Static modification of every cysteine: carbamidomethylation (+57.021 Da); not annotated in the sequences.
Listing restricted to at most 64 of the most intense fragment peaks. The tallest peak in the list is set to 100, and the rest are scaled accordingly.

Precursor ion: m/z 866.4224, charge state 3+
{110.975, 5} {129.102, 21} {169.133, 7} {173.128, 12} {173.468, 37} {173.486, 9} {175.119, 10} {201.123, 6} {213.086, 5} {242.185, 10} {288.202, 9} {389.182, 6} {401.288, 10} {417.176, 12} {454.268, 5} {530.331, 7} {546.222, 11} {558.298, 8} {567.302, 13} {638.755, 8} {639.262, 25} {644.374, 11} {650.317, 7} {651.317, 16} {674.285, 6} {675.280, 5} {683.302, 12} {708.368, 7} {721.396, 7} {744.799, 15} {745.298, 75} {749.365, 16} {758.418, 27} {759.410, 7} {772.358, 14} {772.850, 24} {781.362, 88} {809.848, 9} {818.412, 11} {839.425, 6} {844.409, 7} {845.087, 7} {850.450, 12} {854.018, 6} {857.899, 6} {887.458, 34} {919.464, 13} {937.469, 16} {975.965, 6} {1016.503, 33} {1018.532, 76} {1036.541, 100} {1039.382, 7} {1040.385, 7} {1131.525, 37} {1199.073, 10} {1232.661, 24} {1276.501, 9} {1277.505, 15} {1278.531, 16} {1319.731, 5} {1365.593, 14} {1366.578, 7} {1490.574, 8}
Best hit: TVGNIVHESVPVSM(+15.99)DEENNELIR (0.99)
Monoisotopic mass: 2596.2439 Da
Precursor mass error: +0.6 ppm
Intensity explained: 61%
Bonds covered: 16 of 22
Source protein: Serine--tRNA ligase, cytoplasmic (srs1, B6K7P5)
Organism: Schizosaccharomyces japonicus
Neutral mass: 2596.245 Da
Specificity: one end was not made by the enzyme
Peak identities: 175.119 y1, 288.202 y2, 401.288 y3, 530.331 y4, 644.374 y5, 758.418 y6, 887.458 y7, 1016.503 y8, 1131.525 y9, 1365.593 y11, 683.302 y11^2, 781.362 y13^2, 1199.073 y21^2, 201.123 b2, 721.396 b7, 850.450 b8, 937.469 b9, 1036.541 b10, 567.302 b11^2, 1232.661 b12, 749.365 y13-CH4SO^2, 772.358 y13-H2O^2, 772.850 y13-NH3^2, 919.464 b9-H2O, 1018.532 b10-H2O, 558.298 b11-H2O^2, 173.128 a2, 845.087 parent-CH4SO^3, 546.222 int PVSM(+15.99)D

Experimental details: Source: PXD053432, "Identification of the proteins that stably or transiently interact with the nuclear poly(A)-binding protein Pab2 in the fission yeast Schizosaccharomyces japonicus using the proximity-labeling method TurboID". Organism(s): Schizosaccharomyces japonicus. Sample details: material: vegetative cells; genotype: Pab2-TurboID fusion; treatment: bait: Pab2-TurboID proximity labeling; extract: streptavidin enrichment of biotinylated proteins. Proteins were subjected to digestion with trypsin. The fragmentation method was HCD, and the measurements were made on Orbitrap Fusion.